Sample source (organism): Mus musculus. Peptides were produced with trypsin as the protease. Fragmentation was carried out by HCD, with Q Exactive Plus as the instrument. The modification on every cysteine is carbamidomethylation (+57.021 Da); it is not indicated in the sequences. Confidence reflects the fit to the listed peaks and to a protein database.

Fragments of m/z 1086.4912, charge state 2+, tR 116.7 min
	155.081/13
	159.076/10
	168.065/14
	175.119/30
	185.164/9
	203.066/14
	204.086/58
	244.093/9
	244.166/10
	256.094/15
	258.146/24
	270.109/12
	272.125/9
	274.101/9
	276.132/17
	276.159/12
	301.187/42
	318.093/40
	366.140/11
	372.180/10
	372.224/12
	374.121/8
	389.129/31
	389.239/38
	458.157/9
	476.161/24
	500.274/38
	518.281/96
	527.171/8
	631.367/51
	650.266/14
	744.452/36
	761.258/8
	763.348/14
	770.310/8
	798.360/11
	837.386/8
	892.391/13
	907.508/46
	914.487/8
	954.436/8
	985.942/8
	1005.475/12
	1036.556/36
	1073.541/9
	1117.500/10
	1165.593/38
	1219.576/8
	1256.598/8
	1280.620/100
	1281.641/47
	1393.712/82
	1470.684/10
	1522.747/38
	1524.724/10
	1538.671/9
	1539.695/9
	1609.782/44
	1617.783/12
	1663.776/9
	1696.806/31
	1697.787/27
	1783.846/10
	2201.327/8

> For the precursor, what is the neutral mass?
In daltons, 2170.968, from (m/z − 1.00728) × 2.

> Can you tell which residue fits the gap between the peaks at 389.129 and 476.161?
The gap amounts to 87.032; the matching residue is serine (S) at residue mass 87.032.

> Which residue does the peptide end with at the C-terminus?
K, that is, lysine.

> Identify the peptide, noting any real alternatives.
ASDDSSSELDEEYLIELEK (prob. 0.99)

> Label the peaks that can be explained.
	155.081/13 unknown
	159.076/10 b2
	168.065/14 unknown
	175.119/30 unknown
	185.164/9 unknown
	203.066/14 internal SD
	204.086/58 unknown
	244.093/9 unknown
	244.166/10 unknown
	256.094/15 b3-18
	258.146/24 y2-18
	270.109/12 unknown
	272.125/9 unknown
	274.101/9 b3
	276.132/17 unknown
	276.159/12 y2
	301.187/42 unknown
	318.093/40 internal SDD
	366.140/11 unknown
	372.180/10 unknown
	372.224/12 unknown
	374.121/8 internal DEE
	389.129/31 b4
	389.239/38 y3
	458.157/9 b5-18
	476.161/24 b5
	500.274/38 y4-18
	518.281/96 y4
	527.171/8 unknown
	631.367/51 y5
	650.266/14 unknown
	744.452/36 y6
	761.258/8 b8-18
	763.348/14 unknown
	770.310/8 unknown
	798.360/11 unknown
	837.386/8 unknown
	892.391/13 unknown
	907.508/46 y7
	914.487/8 unknown
	954.436/8 unknown
	985.942/8 unknown
	1005.475/12 unknown
	1036.556/36 y8
	1073.541/9 unknown
	1117.500/10 unknown
	1165.593/38 y9
	1219.576/8 unknown
	1256.598/8 unknown
	1280.620/100 y10
	1281.641/47 unknown
	1393.712/82 y11
	1470.684/10 unknown
	1522.747/38 y12
	1524.724/10 unknown
	1538.671/9 unknown
	1539.695/9 unknown
	1609.782/44 y13
	1617.783/12 unknown
	1663.776/9 unknown
	1696.806/31 y14
	1697.787/27 unknown
	1783.846/10 y15
	2201.327/8 unknown

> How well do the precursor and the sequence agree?
Taking 1086.4893 as the calculated m/z, the error equals +1.7 ppm.

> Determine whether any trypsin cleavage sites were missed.
None.